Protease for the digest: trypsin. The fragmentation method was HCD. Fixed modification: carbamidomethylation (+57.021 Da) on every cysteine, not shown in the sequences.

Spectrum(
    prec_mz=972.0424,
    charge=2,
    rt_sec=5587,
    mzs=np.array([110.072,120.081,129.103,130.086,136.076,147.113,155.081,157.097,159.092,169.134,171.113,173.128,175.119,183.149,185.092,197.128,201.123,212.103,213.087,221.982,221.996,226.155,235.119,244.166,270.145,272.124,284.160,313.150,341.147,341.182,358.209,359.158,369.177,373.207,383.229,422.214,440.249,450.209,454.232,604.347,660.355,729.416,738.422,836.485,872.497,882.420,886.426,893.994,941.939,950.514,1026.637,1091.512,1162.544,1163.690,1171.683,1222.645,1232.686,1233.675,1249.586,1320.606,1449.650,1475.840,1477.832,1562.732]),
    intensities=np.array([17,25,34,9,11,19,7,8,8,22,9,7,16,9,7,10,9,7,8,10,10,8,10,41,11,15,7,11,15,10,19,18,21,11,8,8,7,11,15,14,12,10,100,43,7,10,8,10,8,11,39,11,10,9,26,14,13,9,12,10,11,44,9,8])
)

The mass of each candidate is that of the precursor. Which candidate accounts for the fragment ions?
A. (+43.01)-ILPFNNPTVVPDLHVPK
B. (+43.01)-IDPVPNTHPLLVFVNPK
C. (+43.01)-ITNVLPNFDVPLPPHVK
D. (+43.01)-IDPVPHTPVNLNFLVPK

It is B, (+43.01)-IDPVPNTHPLLVFVNPK. b and y ions matched in the spectrum: 4 for A, 13 for B, 3 for C and 9 for D.

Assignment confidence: 99%
Annotated peaks: y1 147.113; y2 244.166; y3 358.209; y5 604.347; y9 1026.637; y10 1163.690; y13 1475.840; y13^2 738.422; y15^2 836.485; y16^2 893.994; b1 157.097; b2 272.124; b3 369.177; y1-NH3 130.086; y2-H2O 226.155; y4-NH3 440.249; y13-H2O^2 729.416; a1 129.103; a3 341.182; internal PV-CO 169.134; internal DP-CO 185.092; internal PV 197.128; internal PN 212.103; internal DP 213.087; internal HP 235.119; internal PNT 313.150; internal PNTH 450.209; Imm-H 110.072; Imm-F 120.081